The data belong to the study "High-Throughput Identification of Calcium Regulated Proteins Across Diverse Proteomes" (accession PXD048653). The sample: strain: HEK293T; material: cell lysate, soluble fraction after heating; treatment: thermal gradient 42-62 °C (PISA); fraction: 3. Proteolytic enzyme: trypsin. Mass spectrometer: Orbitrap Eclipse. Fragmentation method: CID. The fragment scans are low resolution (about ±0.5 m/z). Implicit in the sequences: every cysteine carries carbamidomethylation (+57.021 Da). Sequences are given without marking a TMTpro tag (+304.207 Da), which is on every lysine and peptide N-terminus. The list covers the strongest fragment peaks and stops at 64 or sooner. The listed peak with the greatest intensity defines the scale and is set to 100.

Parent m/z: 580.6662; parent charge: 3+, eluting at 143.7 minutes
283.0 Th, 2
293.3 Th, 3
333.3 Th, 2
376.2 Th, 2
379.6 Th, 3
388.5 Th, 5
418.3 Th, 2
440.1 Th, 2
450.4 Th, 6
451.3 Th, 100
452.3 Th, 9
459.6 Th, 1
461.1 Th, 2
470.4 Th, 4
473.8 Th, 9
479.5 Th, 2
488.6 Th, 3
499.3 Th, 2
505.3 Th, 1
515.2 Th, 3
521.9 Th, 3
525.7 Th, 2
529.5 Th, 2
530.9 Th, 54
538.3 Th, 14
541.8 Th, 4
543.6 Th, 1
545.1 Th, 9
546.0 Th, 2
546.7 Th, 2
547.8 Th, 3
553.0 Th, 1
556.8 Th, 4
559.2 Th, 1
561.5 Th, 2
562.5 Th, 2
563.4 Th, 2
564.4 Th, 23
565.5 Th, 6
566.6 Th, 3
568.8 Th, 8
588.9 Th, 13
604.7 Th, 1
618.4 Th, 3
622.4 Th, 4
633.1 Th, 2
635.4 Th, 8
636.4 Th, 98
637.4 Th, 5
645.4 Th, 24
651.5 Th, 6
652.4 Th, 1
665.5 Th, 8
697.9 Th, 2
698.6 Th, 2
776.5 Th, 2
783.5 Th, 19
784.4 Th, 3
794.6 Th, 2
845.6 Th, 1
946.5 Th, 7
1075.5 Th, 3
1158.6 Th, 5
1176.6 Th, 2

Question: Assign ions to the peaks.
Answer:
451.3 y1
564.4 y2
665.5 y3
794.6 y4
479.5 y5^2
636.4 b3
783.5 b4
946.5 b5
473.8 b5^2
1075.5 b6
538.3 b6^2
1176.6 b7
588.9 b7^2
645.4 b8^2
470.4 y5-H2O^2
1158.6 b7-H2O
452.3 y1 M+1
565.5 y2 M+1
637.4 b3 M+1
784.4 b4 M+1

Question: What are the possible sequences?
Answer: LSMFYETLK [0.99]

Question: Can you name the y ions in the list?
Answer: y1, y2, y3, y4 and y5.